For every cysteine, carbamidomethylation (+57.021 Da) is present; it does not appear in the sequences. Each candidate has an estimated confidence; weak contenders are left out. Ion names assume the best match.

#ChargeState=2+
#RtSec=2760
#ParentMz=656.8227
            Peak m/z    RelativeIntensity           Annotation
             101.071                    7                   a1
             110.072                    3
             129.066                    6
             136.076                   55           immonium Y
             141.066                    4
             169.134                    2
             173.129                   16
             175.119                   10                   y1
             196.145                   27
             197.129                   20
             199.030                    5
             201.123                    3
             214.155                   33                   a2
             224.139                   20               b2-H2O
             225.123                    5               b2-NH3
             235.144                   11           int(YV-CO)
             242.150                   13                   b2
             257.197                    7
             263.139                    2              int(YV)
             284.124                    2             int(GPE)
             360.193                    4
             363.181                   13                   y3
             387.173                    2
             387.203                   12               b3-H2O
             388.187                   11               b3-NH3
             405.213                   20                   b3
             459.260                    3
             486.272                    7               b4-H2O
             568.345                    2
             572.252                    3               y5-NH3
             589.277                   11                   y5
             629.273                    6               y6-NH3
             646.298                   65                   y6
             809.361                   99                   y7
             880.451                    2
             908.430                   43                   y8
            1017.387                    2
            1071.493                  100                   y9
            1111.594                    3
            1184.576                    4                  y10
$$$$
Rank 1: QLYVYGPEGMR [secure, 99%]
Modified residues: none
Calculated monoisotopic mass: 1311.6282 Da
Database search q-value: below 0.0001
Taxon: Schistosoma mansoni
Neutral mass: 1311.631 Da
Residues the ladder does not order: P7-E8, G9-M10

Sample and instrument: The sample is from Schistosoma mansoni. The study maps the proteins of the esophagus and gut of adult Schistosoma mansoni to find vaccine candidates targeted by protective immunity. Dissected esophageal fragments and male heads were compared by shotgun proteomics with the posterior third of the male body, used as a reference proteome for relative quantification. Conditions of this sample: material: esophageal fragment; time: adult, 45 days after mouse infection. The peptides come from proteins digested with trypsin.